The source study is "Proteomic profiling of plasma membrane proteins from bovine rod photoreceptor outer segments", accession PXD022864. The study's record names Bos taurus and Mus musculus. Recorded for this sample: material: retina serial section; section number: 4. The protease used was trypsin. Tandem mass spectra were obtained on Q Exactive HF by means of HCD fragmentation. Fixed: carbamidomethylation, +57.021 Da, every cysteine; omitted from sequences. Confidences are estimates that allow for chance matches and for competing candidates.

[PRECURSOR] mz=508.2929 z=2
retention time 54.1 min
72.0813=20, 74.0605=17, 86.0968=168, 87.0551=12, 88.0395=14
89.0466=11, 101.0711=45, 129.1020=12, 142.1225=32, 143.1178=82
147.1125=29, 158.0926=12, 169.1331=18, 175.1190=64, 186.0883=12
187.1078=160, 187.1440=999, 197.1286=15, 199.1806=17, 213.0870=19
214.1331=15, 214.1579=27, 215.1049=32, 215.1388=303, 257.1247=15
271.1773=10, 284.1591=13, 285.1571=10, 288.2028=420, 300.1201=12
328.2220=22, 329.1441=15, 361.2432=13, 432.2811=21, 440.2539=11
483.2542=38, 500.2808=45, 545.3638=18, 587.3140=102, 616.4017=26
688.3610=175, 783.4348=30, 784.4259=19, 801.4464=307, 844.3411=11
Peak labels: y1 (175.12); y2 (288.20); y4 (500.28); y5 (587.31); y6 (688.36); y7 (801.45); b2 (215.14); b3 (328.22); y1-NH3 (158.09); y2-NH3 (271.18); y4-NH3 (483.25); y5-H2O^2 (285.16); y7-H2O (783.43); y7-NH3 (784.43); b2-H2O (197.13); a1 (74.06); a2 (187.14); int. PD (213.09); int. SPD (300.12); imm(L/I) (86.10); imm(D) (88.04)
Ranked matches:
1. TILTSPDLR [0.99]
Modified residues: none
Error: +0.3 ppm
Cleavages seen: 6 of 8
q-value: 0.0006
Measured neutral mass: 1014.571 Da
Residues the ladder does not order: T1-I2, P6-D7